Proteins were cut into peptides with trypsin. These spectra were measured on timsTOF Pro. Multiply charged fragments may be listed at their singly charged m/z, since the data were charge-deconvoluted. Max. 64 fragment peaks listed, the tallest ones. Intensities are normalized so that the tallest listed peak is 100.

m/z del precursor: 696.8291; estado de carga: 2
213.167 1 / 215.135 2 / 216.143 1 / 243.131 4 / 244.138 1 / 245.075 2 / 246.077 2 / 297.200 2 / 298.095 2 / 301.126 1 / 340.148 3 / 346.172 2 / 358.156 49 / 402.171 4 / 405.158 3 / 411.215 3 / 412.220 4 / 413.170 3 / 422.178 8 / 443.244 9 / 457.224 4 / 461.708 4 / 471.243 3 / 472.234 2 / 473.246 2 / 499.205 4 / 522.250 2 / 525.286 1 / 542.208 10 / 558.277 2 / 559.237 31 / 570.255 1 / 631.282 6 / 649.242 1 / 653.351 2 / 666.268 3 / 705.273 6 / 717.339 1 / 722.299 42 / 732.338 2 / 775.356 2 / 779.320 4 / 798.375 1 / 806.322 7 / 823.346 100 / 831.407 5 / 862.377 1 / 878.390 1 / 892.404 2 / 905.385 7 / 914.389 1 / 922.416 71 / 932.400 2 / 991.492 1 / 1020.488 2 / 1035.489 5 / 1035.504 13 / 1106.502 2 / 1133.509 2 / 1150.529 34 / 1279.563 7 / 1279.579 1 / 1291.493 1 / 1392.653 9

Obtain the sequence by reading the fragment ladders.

The uncharged mass of the precursor at m/z 696.8291 (2+) is 1391.644 Da.

y series | from C-terminus | start H2O + H+ (19.018):
y ion 422.178: +403.160 = a gap (residues unknown)
y ion 559.237: +137.059 = H
y ion 722.299: +163.062 = Y
y ion 823.346: +101.047 = T
y ion 922.416: +99.070 = V
y ion 1035.504: +113.088 = L/I
y ion 1150.529: +115.025 = D
y ion 1279.579: +129.050 = E
Intact peptide (MH+) less the final y ion: 113.07 = L/I

The b series goes from the N-terminus, and its starting value is a proton (1.007):
b2 243.131: +242.124 = a gap, perhaps E + L/I, or K + N
b3 358.156: +115.025 = D
b4 471.243: +113.087 = L/I

These singly charged ions give only part of the sequence: LEDLVTYH[403.160]. Each L may be isoleucine.

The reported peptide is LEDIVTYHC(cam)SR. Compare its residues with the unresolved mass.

C(cam)SR accounts for the 403.160 gap (calc. 403.164).
Its calculated mass is 1391.650 Da, and the precursor gives 1391.644.

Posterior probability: 0.99
Fragment ions: 215.135 -> a2, 243.131 -> b2, 244.138 -> y2-H2O, 245.075 -> int ED, 298.095 -> int HC(cam), 301.126 -> int YH, 340.148 -> b3-H2O, 358.156 -> b3, 405.158 -> y3-NH3, 422.178 -> y3, 443.244 -> a4, 457.224 -> int EDIV, 461.708 -> y7^2, 471.243 -> b4, 542.208 -> y4-NH3, 559.237 -> y4, 631.282 -> y10-H2O^2, 653.351 -> b6-H2O, 705.273 -> y5-NH3, 722.299 -> y5, 806.322 -> y6-NH3, 823.346 -> y6, 905.385 -> y7-NH3, 922.416 -> y7, 1035.504 -> y8, 1133.509 -> y9-NH3, 1150.529 -> y9, 1279.579 -> y10, 1392.653 -> prec